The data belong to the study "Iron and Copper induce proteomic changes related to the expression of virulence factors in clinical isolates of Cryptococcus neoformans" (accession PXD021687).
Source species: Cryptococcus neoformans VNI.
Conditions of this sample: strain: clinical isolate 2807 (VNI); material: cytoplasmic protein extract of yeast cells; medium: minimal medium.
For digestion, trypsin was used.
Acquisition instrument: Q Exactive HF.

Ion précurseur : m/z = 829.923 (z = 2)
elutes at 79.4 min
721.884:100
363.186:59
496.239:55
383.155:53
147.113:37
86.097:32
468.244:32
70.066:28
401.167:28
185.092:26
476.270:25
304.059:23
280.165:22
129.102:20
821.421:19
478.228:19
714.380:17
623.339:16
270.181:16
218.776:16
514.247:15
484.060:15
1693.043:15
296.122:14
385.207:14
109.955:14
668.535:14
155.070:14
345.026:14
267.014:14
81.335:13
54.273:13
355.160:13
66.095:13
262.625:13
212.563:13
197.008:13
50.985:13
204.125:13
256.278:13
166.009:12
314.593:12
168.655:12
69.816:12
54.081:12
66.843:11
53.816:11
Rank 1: ESPSISIANHFLSEK
Match confidence: 99%
Close rivals: nothing close
PTMs: none
Chemical formula: C73H115N19O25
Calculated monoisotopic mass: 1657.8312 Da
Share of listed intensity explained: 52%
Bonds covered: 7 of 14
Source protein: UDP-glucose 6-dehydrogenase (CNAG_04969, J9VR87)
Taxon: Cryptococcus neoformans
Measured neutral mass: 1657.831 Da
Residues whose order the peaks leave open: E1-S2, P3-S4, S6-H10, S13-E14
Identified fragments: 70.066 = Imm-P, 86.097 = Imm-L/I, 129.102 = y_1-H2O, 147.113 = y_1, 185.092 = int. SP, 296.122 = b_3-H2O, 363.186 = y_3, 383.155 = b_4-H2O, 385.207 = int. SPSI, 401.167 = b_4, 476.270 = y_4, 496.239 = b_5-H2O, 514.247 = b_5, 623.339 = y_5, 721.884 = y_13++